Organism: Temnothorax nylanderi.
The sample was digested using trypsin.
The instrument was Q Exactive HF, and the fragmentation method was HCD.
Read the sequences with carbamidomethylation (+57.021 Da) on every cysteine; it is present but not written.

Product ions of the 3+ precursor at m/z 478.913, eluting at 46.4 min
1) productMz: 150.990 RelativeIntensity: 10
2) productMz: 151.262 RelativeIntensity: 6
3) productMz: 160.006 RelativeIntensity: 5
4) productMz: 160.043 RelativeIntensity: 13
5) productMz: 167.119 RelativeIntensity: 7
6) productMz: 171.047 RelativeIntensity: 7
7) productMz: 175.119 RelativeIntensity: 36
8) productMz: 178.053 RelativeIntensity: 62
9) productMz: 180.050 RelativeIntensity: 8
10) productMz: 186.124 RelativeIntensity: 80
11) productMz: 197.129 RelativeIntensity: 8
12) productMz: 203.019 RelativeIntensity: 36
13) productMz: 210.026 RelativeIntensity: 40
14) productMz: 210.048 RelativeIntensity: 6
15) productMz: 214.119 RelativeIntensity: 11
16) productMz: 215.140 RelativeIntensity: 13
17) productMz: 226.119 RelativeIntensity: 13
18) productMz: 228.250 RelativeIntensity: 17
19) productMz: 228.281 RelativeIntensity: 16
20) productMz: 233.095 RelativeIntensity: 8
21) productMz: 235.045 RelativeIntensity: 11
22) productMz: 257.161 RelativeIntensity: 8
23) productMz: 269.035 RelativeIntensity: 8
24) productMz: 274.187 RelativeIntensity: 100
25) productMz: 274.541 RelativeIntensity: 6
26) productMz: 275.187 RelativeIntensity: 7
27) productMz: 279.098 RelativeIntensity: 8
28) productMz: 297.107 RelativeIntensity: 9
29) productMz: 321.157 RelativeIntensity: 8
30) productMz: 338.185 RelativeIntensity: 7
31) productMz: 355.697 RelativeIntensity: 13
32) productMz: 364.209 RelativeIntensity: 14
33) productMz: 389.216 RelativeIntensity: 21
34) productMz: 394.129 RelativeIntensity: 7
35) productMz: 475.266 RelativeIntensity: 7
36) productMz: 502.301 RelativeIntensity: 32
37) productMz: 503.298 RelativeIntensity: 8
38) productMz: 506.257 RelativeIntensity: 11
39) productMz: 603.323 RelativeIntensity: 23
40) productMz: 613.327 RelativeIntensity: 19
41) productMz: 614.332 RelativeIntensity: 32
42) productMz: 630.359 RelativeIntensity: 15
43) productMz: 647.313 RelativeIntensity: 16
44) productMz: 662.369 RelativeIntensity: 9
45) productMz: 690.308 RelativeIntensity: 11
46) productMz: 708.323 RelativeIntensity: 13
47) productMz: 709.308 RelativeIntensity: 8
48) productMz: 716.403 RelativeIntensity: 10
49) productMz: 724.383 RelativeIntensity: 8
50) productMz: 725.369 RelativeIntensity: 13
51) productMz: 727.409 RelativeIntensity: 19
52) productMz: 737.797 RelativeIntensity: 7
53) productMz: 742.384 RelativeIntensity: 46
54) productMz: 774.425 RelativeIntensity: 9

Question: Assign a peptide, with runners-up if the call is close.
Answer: VKYDDSPQLDVR, probability 99%

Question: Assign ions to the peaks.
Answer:
m/z 175.119: y1+
m/z 274.187: y2+
m/z 389.216: y3+
m/z 502.301: y4+
m/z 630.359: y5+
m/z 727.409: y6+
m/z 364.209: y6++
m/z 506.257: b4+
m/z 708.323: b6+
m/z 257.161: y2-NH3+
m/z 613.327: y5-NH3+
m/z 355.697: y6-NH3++
m/z 690.308: b6-H2O+

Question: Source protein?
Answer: Basement membrane-specific heparan sulfate proteoglycan core protein-like isoform X1 (LOC112456807, A0A6J1Q0X4, Temnothorax curvispinosus), residues 2723 to 2734; it is shared, with other genes numbering 1.

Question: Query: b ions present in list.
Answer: b4 and b6.

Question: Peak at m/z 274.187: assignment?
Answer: What appears at m/z 274.187 is y2+, namely the last 2 residues (VR), charge 1+.